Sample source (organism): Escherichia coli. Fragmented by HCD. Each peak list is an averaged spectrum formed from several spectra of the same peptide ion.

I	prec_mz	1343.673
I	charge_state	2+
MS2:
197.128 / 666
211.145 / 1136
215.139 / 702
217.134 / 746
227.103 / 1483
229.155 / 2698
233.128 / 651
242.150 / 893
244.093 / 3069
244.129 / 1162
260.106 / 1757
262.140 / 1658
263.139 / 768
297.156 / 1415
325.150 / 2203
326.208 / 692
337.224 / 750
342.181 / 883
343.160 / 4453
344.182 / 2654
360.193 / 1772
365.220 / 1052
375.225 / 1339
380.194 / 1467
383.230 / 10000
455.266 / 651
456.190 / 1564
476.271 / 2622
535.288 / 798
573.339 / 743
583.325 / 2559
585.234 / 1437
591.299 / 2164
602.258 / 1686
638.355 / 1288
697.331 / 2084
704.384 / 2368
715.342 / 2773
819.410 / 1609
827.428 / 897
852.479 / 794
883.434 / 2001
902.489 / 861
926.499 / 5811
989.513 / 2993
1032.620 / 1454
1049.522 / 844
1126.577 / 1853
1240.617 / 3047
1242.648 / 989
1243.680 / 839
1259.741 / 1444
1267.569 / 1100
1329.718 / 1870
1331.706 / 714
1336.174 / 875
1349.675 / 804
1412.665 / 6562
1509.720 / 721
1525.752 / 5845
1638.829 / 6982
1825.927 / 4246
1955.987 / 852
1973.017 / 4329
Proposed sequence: ENVMQLFSVLLGDNHGLDIDTLDK
Assignment confidence: confident, 99%
Modifications: none
Theoretical neutral mass: 2685.3320 Da
Bonds covered: 17 of 23
Assignments:
197.128	int. TL-H2O
215.139	int. TL
242.150	int. QL
244.093	b2
244.129	y2-H2O
260.106	int. MQ
262.140	y2
325.150	b3-H2O
343.160	b3
375.225	y3
456.190	b4-H2O
476.271	y4
585.234	b5-NH3
591.299	y5
602.258	b5
697.331	b6-H2O
704.384	y6
715.342	b6
819.410	y7
989.513	y9
1126.577	y10
1240.617	y11
1331.706	b12
1412.665	y13
1525.752	y14
1638.829	y15